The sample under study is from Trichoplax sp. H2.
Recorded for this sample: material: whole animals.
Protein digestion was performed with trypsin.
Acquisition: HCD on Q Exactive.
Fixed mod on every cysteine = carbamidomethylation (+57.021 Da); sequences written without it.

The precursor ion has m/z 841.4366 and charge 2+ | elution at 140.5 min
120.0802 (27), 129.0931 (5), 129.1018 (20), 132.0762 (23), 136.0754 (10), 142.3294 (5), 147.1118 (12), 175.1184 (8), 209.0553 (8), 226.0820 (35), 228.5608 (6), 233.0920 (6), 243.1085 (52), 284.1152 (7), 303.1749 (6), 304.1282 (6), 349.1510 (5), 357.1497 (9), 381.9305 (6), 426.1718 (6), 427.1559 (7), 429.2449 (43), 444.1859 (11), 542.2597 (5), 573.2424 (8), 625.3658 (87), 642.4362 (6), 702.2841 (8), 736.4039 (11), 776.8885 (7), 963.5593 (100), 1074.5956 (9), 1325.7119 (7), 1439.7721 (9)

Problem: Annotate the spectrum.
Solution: 147.1118 y(1)+, 429.2449 y(4)+, 625.3658 y(6)+, 963.5593 y(9)+, 1325.7119 y(12)+, 1439.7721 y(13)+, 243.1085 b(2)+, 357.1497 b(3)+, 444.1859 b(4)+, 129.1018 y(1)-H2O+, 736.4039 y(7)-NH3+, 1074.5956 y(10)-NH3+, 226.0820 b(2)-NH3+, 426.1718 b(4)-H2O+, 427.1559 b(4)-NH3+, 573.2424 b(5)-H2O+, 702.2841 b(6)-NH3+, 349.1510 NSF internal, 120.0802 immonium F

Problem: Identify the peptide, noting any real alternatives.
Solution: NQNSFQPIQPVGPQK - 0.99

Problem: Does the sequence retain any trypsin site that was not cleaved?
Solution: No, none.

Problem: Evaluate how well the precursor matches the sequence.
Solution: A theoretical m/z of 841.4365 puts the error at +0.2 ppm.